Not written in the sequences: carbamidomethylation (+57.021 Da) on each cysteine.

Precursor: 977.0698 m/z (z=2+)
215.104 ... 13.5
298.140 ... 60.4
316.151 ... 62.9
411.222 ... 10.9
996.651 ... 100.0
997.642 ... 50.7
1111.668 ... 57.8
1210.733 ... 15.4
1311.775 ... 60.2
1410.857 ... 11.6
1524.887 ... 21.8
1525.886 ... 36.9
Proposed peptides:
1) DVTINVTVDPSILGGLIVK	probable, 90%
PTMs: none | Monoisotopic mass: 1952.1194 Da | Precursor mass error: +2.9 ppm | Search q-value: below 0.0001 | From protein: ATP synthase subunit delta (atpH, Q57B85) | Location: 143-161 | Species: Brucella abortus | Neutral mass: 1952.125 Da
Labelled peaks:
b2 215.104
b3-H2O 298.140
b3 316.151
b4-H2O 411.222
y10 996.651
y11 1111.668
y12 1210.733
y13 1311.775
y14 1410.857
y15 1524.887
y15 isotope 1525.886

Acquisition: The sample was obtained from Brucella abortus. The sample: strain: 104-M; material: cells. Enzymatic digestion was performed using trypsin. Note that the instrument was Q Exactive.